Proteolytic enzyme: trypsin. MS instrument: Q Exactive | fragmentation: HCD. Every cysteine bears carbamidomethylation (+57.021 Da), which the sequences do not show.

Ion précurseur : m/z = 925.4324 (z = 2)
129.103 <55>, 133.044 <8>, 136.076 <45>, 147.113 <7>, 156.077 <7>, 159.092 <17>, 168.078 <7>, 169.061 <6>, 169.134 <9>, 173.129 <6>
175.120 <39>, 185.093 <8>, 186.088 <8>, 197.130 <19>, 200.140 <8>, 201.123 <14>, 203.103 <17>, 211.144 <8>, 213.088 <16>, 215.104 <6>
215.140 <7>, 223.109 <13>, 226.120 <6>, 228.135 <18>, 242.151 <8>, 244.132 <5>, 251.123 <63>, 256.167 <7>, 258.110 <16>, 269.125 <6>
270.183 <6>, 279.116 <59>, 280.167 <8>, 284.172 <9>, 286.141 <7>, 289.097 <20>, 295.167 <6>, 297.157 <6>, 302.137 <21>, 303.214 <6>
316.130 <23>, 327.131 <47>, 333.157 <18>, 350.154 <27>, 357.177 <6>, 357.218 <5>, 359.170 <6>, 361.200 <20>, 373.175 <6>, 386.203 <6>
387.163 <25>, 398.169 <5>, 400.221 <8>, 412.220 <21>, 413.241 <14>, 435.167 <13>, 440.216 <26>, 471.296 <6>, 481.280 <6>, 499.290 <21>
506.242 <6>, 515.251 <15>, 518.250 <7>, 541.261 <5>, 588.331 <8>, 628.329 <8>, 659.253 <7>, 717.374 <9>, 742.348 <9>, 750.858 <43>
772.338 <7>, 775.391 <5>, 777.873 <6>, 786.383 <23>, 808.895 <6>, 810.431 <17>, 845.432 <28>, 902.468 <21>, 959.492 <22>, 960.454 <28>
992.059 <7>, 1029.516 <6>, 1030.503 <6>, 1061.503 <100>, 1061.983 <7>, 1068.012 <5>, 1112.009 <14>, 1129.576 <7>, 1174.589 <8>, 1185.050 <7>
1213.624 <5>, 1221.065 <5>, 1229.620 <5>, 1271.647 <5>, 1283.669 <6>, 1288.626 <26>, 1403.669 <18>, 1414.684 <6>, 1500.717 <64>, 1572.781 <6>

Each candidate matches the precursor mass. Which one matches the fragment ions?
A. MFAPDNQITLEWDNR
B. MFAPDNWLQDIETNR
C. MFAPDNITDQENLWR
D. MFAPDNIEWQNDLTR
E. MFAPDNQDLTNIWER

It is C, MFAPDNITDQENLWR.

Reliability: 99%
Matched peaks:
1061.50: y8
1500.72: y12
251.12: a2
279.12: b2
327.13: int. PDN
750.86: y12^2
175.12: y1
960.45: y7
845.43: y6
350.15: b3
440.22: int. PDNI
1288.63: y10
786.38: y13^2
361.20: y2
197.13: int. IT-H2O
228.14: int. NI
1403.67: y11
159.09: W immonium
258.11: int. QE
213.09: int. PD
742.35: y12-NH3^2
717.37: y5
200.14: int. NI-CO
1174.59: y9
588.33: y4
185.09: int. PD-CO
215.14: int. IT
659.25: b6-NH3
772.34: b7-NH3
777.87: y13-NH3^2
357.18: int. ENL
398.17: int. APDN
541.26: int. PDNIT